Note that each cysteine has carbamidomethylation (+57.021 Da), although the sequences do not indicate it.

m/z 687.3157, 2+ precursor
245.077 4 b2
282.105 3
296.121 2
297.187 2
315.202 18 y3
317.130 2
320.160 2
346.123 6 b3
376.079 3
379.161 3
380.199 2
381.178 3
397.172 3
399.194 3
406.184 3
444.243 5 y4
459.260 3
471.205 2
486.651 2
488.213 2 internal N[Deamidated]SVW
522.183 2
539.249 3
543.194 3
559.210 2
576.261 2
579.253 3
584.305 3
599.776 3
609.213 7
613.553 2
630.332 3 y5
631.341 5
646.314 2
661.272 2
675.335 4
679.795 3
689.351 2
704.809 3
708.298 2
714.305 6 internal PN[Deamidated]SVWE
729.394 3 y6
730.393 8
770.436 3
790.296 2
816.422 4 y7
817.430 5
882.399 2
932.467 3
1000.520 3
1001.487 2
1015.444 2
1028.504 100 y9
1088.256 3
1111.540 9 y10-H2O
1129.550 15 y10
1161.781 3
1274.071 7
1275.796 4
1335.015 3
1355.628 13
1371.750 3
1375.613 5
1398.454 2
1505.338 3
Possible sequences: {"EDTPN[Deamidated]SVWEPAK": 0.95}
Modifications: deamidation on N5 | Formula: C60H88N14O23 | Precursor error: +1.6 ppm | Matched intensity: 51% | Taxon: Homo sapiens | Observed mass: 1372.617 Da | Order taken from the database: E1-D2, P4-N5, P10-K12

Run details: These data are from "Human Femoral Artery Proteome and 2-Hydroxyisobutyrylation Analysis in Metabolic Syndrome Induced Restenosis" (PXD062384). This sample is of Homo sapiens origin. Proteolytic enzyme: trypsin. The instrument was timsTOF Pro. Peaks come from MaxQuant's processed lists, in which most multiply charged fragments are given as 1+.